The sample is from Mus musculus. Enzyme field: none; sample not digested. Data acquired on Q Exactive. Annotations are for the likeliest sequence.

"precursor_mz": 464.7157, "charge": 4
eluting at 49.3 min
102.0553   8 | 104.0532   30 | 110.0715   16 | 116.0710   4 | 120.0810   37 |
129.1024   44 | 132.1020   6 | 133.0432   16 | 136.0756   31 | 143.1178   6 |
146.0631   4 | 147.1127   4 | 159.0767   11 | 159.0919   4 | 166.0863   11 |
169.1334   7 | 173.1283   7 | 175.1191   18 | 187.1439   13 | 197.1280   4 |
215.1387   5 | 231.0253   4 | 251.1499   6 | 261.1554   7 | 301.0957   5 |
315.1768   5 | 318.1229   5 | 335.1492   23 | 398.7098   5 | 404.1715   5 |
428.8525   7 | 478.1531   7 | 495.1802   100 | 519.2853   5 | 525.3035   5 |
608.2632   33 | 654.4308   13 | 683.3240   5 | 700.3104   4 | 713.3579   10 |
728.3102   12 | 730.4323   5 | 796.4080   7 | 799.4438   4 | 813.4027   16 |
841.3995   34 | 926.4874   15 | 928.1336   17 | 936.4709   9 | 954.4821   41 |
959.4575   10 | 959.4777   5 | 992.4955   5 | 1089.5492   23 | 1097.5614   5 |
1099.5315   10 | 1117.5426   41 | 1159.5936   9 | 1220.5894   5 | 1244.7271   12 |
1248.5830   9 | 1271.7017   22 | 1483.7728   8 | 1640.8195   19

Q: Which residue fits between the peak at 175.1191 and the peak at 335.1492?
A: The gap is 160.0301, which matches cysteine (C) with carbamidomethylation, residue mass 160.0306.

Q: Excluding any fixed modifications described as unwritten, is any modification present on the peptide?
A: Yes, the peptide carries carbamidomethylation on C3, carbamidomethylation on C13 and carbamidomethylation on C14.

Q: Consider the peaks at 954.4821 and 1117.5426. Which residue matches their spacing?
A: The spacing comes out at 163.0605. That corresponds to tyrosine (Y), residue mass 163.0633.

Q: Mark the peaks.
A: y1 +R at 175.1191; y2 +C[Carbamidomethyl] at 335.1492; y3 +C[Carbamidomethyl] at 495.1802; y4 +L at 608.2632; b2 +GT at 159.0767; b7 at 728.3102; b8 +L at 841.3995; b9 +L at 954.4821; b10 +Y at 1117.5426; b11 +M at 1248.5830; y2-NH3 at 318.1229; y3-NH3 at 478.1531; b3-H2O at 301.0957; b9-H2O at 936.4709; b10-H2O at 1099.5315; a8 at 813.4027; a9 at 926.4874; a10 at 1089.5492; a11 at 1220.5894; int HL at 251.1499; imm. M at 104.0532; imm. H at 110.0715; imm. C(cam) at 133.0432; imm. Y at 136.0756

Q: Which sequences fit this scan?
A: GTC[Carbamidomethyl]SKGHLLYMLC[Carbamidomethyl]C[Carbamidomethyl]R
Posterior probability: 99%
Lower-ranked matches: none

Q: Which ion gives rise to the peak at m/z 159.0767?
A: m/z 159.0767 corresponds to b2, i.e. the first 2 residues (GT), charge 1+.

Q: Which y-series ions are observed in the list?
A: y1, y2, y3 and y4.

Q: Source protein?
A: Alpha-defensin 24 (Defa24, Q5G865), residues 79 to 93.